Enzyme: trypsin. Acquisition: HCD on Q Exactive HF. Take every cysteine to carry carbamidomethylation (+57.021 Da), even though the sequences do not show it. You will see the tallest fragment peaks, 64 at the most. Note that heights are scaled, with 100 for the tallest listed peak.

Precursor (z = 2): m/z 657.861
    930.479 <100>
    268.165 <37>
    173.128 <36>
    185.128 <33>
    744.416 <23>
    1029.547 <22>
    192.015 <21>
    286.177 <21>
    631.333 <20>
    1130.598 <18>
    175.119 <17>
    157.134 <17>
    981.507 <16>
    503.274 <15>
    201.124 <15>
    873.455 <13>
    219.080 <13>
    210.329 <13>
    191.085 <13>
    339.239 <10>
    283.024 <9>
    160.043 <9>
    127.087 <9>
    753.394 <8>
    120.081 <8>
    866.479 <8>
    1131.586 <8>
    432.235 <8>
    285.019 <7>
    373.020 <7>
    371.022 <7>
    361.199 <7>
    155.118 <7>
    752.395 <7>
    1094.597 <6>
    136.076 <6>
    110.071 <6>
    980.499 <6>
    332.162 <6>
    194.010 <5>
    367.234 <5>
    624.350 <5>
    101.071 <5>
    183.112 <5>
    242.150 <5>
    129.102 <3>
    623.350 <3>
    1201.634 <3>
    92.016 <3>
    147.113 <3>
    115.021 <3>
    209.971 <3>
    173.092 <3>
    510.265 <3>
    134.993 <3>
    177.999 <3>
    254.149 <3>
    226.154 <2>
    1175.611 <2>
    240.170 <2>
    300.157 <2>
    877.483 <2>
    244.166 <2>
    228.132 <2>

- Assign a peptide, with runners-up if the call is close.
  LATVGELQAAWR [confident, 99%]

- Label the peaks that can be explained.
  y8 = 930.479, b3-H2O = 268.165, int. TV-CO = 173.128, b2 = 185.128, y6 = 744.416, y9 = 1029.547, b3 = 286.177, y5 = 631.333, y10 = 1130.598, y1 = 175.119, a2 = 157.134, y4 = 503.274, int. TV = 201.124, y7 = 873.455, y3 = 432.235, y2 = 361.199, b4-H2O = 367.234, Imm-Q = 101.071, int. TV-H2O = 183.112, int. LQ = 242.150, y11 = 1201.634, int. AT = 173.092, int. GEL = 300.157
Probable co-eluting peptide: M(+15.99)ALDIEIATYR, charge 2, m/z 656.34; its peaks: b2 = 219.080, b3 = 332.162, y4 = 510.265, y5 = 623.350, y6 = 752.395, y8 = 980.499